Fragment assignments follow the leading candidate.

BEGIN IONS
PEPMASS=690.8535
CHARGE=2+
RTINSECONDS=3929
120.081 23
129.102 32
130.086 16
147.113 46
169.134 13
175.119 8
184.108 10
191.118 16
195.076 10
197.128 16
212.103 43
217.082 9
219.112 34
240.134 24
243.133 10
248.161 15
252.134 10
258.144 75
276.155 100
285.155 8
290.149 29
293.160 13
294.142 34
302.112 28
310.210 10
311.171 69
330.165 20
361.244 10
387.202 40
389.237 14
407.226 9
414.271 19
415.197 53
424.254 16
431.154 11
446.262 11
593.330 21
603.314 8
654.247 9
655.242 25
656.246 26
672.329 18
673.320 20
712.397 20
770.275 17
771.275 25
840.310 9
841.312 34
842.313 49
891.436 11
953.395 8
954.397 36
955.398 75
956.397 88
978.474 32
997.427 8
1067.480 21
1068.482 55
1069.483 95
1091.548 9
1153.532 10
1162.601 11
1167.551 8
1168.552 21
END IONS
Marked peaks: 147.11 [y1]; 446.26 [y4]; 891.44 [y8]; 978.47 [y9]; 1091.55 [y10]; 1162.60 [y11]; 219.11 [b2]; 290.15 [b3]; 129.10 [y1-H2O]; 130.09 [y1-NH3]; 330.17 [y6-NH3²⁺]; 191.12 [a2]; 120.08 [imm. F]
Peptide: FAALSTNETEVAK
Assignment confidence: 0.99
PTMs: none
Matched intensity: 17%
Cleavages seen: 6 of 12
Precursor neutral mass: 1379.692 Da
Cleavage: one end was not made by the enzyme

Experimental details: Peptides were produced with trypsin as the protease. MS2 fragmentation method: HCD.